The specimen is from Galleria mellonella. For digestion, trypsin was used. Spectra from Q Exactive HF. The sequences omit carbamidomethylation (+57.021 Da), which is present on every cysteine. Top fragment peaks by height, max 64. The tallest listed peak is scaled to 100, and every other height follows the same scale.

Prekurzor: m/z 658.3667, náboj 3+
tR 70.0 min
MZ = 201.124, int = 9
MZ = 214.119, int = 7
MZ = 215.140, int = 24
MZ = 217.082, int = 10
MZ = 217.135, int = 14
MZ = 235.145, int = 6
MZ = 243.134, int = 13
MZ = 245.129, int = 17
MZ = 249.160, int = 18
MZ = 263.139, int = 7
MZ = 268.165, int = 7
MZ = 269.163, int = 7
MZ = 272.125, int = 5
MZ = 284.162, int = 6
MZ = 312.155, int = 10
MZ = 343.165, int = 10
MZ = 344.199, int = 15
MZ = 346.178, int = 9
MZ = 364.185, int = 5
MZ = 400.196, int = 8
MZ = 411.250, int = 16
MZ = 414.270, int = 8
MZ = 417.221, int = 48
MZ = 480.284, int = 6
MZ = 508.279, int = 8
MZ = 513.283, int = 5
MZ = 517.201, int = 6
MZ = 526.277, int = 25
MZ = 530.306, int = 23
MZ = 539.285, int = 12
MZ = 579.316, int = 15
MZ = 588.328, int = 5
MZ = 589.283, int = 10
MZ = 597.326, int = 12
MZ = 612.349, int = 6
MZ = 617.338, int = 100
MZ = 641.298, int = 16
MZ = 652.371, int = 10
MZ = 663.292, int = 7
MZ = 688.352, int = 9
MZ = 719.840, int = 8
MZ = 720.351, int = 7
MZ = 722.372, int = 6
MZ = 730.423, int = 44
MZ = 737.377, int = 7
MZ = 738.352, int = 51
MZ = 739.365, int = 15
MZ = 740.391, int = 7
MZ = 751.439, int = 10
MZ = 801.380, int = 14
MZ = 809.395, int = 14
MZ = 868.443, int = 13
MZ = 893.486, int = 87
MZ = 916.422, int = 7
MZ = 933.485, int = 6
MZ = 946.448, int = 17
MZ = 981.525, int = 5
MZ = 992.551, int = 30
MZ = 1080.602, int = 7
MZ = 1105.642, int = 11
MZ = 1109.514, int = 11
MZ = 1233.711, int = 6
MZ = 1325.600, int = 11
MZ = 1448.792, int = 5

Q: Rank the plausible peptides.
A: ELSPVAE[+14.0157]QLVYLSLGNAR
Posterior probability: 90%
Not ruled out: none found

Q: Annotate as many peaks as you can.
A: 417.221 y4+; 530.306 y5+; 617.338 y6+; 730.423 y7+; 893.486 y8+; 992.551 y9+; 1105.642 y10+; 243.134 b2+; 597.326 b6+; 740.391 b7+; 868.443 b8+; 981.525 b9+; 1080.602 b10+; 400.196 y4-NH3+; 513.283 y5-NH3+; 312.155 b3-H2O+; 508.279 b5-H2O+; 579.316 b6-H2O+; 722.372 b7-H2O+; 215.140 a2+; 201.124 int(LS); 235.145 int(VY-CO); 263.139 int(VY); 268.165 int(PVA); 272.125 int(E[+14.0157]Q); 284.162 int(SPV); 343.165 int(AE[+14.0157]Q); 346.178 int(YLS-H2O); 364.185 int(YLS); 539.285 int(PVAE[+14.0157]Q); 652.371 int(PVAE[+14.0157]QL)

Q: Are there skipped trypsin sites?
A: No, none.

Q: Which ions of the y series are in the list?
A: y4, y5, y6, y7, y8, y9 and y10.

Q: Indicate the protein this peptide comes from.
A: Apolipophorin isoform X1 (LOC113521068, A0A6J1X726), residues 375 to 392.

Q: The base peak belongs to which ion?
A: That's y6+ at m/z 617.338, in other words the last 6 residues (SLGNAR), charge 1+.